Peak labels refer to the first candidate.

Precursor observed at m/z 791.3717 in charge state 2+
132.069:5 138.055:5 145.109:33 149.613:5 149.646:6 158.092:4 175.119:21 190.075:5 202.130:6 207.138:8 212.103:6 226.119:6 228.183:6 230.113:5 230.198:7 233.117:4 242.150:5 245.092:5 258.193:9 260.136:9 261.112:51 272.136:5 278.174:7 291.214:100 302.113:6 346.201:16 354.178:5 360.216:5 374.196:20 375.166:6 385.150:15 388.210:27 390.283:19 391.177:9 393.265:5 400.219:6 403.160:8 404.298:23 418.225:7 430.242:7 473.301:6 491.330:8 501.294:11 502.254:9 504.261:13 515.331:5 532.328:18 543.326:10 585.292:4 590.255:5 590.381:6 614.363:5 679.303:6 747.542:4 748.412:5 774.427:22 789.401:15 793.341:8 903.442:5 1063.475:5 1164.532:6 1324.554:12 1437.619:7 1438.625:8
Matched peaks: cleaved tag (145.109) | y1-17 (158.092) | y1 (175.119) | a1 (230.198) | b1 (258.193) | y2-17 (272.136) | b2 (418.225) | b4 (679.303) | y6 (789.401) | b5 (793.341) | y7 (903.442) | y8 (1063.475) | y9 (1164.532) | y10 (1324.554)
Candidate: (itraq4)-IC(cam)TC(cam)NPQQFNR
Confidence: 99%
Monoisotopic mass: 1580.7310 Da
Matched intensity: 20%
Cleavages seen: 6 of 10
Taxon: Mus musculus
Observed mass: 1580.729 Da
Order not shown by the fragments: P6-N10

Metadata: Taxonomy: Mus musculus. Recorded for this sample: material: sperm; itraq mix: Cmtm4 knockout and wild type. The digest was prepared with trypsin. MS instrument: Q Exactive.